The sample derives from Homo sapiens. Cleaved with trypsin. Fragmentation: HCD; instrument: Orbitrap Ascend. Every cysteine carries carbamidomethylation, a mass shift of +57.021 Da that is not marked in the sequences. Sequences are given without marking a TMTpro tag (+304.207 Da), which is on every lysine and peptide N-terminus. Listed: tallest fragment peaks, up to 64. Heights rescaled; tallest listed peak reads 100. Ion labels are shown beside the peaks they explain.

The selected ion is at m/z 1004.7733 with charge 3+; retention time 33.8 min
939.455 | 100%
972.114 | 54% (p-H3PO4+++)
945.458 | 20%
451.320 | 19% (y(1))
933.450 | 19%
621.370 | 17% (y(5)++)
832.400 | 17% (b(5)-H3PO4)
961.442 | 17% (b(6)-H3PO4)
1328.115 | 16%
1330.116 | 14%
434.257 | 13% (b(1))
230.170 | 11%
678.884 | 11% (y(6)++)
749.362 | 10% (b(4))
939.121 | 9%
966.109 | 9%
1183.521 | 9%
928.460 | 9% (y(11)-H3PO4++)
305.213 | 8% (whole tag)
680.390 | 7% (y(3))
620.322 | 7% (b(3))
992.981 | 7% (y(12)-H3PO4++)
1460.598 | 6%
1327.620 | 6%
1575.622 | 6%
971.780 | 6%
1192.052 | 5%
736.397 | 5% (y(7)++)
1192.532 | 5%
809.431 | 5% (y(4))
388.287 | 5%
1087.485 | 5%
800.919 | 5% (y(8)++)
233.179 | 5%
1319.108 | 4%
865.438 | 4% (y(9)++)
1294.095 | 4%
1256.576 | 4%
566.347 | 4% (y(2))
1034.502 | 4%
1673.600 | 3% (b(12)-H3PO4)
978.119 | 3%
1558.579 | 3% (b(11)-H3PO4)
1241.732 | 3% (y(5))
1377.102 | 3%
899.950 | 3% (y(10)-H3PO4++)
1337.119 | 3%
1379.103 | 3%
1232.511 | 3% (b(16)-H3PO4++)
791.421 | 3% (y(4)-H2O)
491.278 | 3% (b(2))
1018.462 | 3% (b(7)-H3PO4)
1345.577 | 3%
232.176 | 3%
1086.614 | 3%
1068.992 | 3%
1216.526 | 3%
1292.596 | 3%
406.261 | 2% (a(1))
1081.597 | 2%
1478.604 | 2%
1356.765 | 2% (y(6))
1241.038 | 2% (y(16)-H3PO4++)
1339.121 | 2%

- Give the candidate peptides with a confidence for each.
  EGEET(+79.97)EGS(+79.97)EEDDKENDK
Confidence: 99%

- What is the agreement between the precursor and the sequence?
  We calculate m/z 1004.7737, so the error is -0.4 ppm.

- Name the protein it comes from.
  Nuclear autoantigenic sperm protein (NASP, P49321), residues 473 to 489.

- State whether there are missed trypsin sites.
  1, on the C-terminal side of K13.

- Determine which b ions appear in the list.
  b1, b2, b3 and b4.